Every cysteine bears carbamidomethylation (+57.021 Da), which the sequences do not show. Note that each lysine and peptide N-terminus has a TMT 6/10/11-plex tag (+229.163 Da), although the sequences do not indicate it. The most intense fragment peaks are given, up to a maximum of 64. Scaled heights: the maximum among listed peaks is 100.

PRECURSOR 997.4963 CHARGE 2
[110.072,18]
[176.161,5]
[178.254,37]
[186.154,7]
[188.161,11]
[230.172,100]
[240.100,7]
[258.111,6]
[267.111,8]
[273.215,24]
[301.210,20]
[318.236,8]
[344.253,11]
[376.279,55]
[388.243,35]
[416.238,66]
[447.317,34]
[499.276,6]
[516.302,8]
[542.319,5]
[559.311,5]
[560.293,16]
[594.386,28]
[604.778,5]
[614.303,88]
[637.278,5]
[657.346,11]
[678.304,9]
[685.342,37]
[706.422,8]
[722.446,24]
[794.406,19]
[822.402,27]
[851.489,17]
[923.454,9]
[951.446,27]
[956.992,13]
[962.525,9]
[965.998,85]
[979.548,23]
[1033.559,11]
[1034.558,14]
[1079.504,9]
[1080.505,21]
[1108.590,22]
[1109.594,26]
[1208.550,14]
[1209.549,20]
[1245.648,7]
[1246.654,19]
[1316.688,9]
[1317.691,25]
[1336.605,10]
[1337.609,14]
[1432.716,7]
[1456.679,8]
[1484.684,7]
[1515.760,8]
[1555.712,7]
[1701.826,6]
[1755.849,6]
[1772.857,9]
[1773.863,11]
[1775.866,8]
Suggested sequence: ADM[+15.9949]DAHEQEQFAK (high, 99%)
Formula: C79[13C]8H134N20[15N]2O29S | Calculated mass: 1992.9617 Da | Explained intensity: 63% | Cleavages seen: 11 of 12 | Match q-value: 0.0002 | Species: Desulfitobacterium hafniense | Order not fixed by the main ion series: M3-D4
Fragment annotation:
[110.072,18] "imm. H"
[176.161,5] "none"
[178.254,37] "none"
[186.154,7] "none"
[188.161,11] "none"
[230.172,100] "whole tag"
[240.100,7] "none"
[258.111,6] "none"
[267.111,8] "none"
[273.215,24] "a1"
[301.210,20] "b1"
[318.236,8] "none"
[344.253,11] "none"
[376.279,55] "y1"
[388.243,35] "a2"
[416.238,66] "b2"
[447.317,34] "y2"
[499.276,6] "b3-CH4SO"
[516.302,8] "none"
[542.319,5] "none"
[559.311,5] "none"
[560.293,16] "none"
[594.386,28] "y3"
[604.778,5] "none"
[614.303,88] "b4-CH4SO"
[637.278,5] "none"
[657.346,11] "none"
[678.304,9] "b4"
[685.342,37] "b5-CH4SO"
[706.422,8] "none"
[722.446,24] "y4"
[794.406,19] "none"
[822.402,27] "b6-CH4SO"
[851.489,17] "y5"
[923.454,9] "none"
[951.446,27] "b7-CH4SO"
[956.992,13] "none"
[962.525,9] "y6-NH3"
[965.998,85] "none"
[979.548,23] "y6"
[1033.559,11] "none"
[1034.558,14] "none"
[1079.504,9] "b8-CH4SO"
[1080.505,21] "none"
[1108.590,22] "y7"
[1109.594,26] "y7 isotope"
[1208.550,14] "b9-CH4SO"
[1209.549,20] "b9-CH4SO isotope"
[1245.648,7] "y8"
[1246.654,19] "none"
[1316.688,9] "y9"
[1317.691,25] "none"
[1336.605,10] "b10-CH4SO"
[1337.609,14] "b10-CH4SO isotope"
[1432.716,7] "none"
[1456.679,8] "none"
[1484.684,7] "none"
[1515.760,8] "none"
[1555.712,7] "none"
[1701.826,6] "none"
[1755.849,6] "none"
[1772.857,9] "none"
[1773.863,11] "none"
[1775.866,8] "none"

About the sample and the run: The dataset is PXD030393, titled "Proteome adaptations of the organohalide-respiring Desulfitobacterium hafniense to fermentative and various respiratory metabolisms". The specimen is from Desulfitobacterium hafniense DCB-2. The sample: strain: DCB-2; material: cells; extract: OFF-Gel peptide fraction; fraction: 01. Cleavage enzyme: trypsin. Peptides were fragmented with HCD and the spectra were recorded on Orbitrap Fusion Lumos.